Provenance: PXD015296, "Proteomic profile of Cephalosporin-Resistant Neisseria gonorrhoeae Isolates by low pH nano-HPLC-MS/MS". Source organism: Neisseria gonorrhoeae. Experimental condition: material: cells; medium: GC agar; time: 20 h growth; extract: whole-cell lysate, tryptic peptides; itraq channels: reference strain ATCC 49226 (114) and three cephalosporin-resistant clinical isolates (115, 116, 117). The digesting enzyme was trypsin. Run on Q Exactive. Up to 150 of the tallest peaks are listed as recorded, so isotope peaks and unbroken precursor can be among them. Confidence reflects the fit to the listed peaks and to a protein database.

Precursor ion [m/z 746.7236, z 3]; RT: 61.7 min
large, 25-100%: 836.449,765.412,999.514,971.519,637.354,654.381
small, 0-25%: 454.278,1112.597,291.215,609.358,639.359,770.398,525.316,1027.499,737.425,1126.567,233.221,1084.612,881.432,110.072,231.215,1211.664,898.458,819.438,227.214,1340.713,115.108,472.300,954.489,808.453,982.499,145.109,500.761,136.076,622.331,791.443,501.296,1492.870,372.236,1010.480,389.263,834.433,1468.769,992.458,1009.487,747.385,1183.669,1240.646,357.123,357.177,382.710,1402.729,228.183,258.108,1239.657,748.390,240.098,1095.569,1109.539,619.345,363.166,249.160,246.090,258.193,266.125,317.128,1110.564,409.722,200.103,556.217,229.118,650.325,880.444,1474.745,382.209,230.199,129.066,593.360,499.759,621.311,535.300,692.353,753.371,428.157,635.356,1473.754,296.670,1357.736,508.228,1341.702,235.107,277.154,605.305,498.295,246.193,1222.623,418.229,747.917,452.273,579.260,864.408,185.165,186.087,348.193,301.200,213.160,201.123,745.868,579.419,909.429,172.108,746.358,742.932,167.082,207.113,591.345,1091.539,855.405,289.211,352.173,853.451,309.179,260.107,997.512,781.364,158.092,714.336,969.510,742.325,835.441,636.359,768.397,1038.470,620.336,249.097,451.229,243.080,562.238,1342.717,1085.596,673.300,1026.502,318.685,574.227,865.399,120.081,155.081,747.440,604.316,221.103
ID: [iTRAQ4plex]-LGGQHQAYIVEQMNAYK[iTRAQ4plex]
Estimated probability: 99%
Other contenders: nothing close
Modifications: an iTRAQ 4-plex tag on the N-terminus and an iTRAQ 4-plex tag on K17; Precursor error: -0.8 ppm; Protein match: Cytochrome (cc4, A0A1D3GSQ2); Protein's organism: Neisseria gonorrhoeae; Observed mass: 2237.149 Da
Fragment assignments: imm H 110.072, reporter 115.108, imm Y 136.076, cleaved tag 145.109, int GQ-CO 158.092, int QA-CO 172.108, int IV-CO 185.165, int GQ 186.087, int QA 200.103, int VE-CO 201.123, int AY-CO 207.113, int IV 213.160, int VE 229.118, a1 230.199, int AY 235.107, int EQ-H2O 240.098, int MN 246.090, int YI-CO 249.160, int EQ 258.108, b1 258.193, int QM 260.107, int QH 266.125, int YI 277.154, y1 291.215, int MNA 317.128, int AYI 348.193, int VEQ 357.177, int QAY 363.166, b3 372.236, b7-H2O 2+ 409.722, y2 454.278, y3 525.316, a5 609.358, b5-H2O 619.345, y9 2+ 620.336, y4-NH3 622.331, b5 637.354, y4 639.359, y5-NH3 753.371, b6 765.412, y5 770.398, a7 808.453, b7 836.449, y6-NH3 881.432, y6 898.458, a8 971.519, b8 999.514, y7-H2O 1009.487, y7-NH3 1010.480, y7 1027.499, b9-NH3 1095.569, y8-NH3 1109.539, b9 1112.597, y8 1126.567, a10 1183.669, b10 1211.664, y9-NH3 1222.623, y9 1239.657, b11 1340.713, b12 1468.769, y11 1473.754, y11 isotope 1474.745